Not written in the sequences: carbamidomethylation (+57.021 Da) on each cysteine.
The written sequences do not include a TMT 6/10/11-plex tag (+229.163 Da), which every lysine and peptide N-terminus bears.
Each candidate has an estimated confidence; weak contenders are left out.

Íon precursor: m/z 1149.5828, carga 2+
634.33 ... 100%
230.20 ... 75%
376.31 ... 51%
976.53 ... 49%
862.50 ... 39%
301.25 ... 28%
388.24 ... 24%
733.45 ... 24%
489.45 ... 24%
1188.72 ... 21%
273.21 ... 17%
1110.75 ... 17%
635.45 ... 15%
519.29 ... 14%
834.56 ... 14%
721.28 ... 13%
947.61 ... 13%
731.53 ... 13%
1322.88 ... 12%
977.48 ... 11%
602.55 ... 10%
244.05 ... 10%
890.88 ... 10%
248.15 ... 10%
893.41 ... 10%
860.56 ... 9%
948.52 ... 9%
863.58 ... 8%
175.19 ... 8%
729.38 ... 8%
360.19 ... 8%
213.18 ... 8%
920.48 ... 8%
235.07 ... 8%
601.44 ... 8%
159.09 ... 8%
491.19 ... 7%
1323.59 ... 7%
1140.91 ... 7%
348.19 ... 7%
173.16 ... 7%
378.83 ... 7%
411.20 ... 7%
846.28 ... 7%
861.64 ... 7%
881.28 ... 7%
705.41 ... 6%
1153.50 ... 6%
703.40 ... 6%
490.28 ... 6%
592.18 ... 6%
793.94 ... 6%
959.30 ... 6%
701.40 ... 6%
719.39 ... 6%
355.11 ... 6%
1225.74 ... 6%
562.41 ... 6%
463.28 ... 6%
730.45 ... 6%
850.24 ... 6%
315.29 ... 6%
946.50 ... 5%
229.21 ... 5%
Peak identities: 376.31 y1 | 489.45 y2 | 602.55 y3 | 731.53 y4 | 860.56 y5 | 947.61 y6 | 1110.75 y7 | 1225.74 y8 | 1322.88 y9 | 301.25 b1 | 388.24 b2 | 519.29 b3 | 634.33 b4 | 733.45 b5 | 862.50 b6 | 976.53 b7 | 1188.72 b9 | 273.21 a1 | 360.19 a2 | 705.41 a5 | 834.56 a6 | 1323.59 a10 | 490.28 y2+i | 635.45 b4+i | 861.64 y5+i | 863.58 b6+i | 977.48 b7+i
Peptide: ASMDVENPDYSEEILK (prob. 0.99)
Theoretical neutral mass: 2297.1503 Da; Bonds covered: 15 of 15; Organism: Homo sapiens; Measured neutral mass: 2297.151 Da

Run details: Species of origin: Homo sapiens. Protein cleavage by trypsin. The fragmentation method was HCD, and the measurements were made on Orbitrap Fusion. Low-resolution MS/MS; allow 0.5 m/z on fragment masses.